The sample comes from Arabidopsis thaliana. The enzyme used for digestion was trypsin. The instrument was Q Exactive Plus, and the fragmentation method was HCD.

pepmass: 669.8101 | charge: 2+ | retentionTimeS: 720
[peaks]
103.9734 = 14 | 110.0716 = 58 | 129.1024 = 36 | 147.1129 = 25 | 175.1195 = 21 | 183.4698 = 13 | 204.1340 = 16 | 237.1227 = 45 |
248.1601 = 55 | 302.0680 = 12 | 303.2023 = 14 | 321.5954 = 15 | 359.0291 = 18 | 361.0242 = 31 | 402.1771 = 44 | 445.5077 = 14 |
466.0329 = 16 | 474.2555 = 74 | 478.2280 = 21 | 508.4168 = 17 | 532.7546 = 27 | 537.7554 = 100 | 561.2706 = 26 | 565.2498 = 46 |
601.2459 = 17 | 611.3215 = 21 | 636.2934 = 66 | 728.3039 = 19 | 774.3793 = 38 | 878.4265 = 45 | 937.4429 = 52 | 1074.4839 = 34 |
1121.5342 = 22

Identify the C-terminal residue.
Lysine (K)

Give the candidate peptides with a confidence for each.
TYHYYHPETK - 0.99

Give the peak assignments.
110.0716: imm H
129.1024: y1-H2O
147.1129: y1
237.1227: a2
248.1601: y2
402.1771: b3
474.2555: y4
537.7554: y8 2+
611.3215: y5
728.3039: b5
774.3793: y6
937.4429: y7

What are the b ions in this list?
b3 and b5.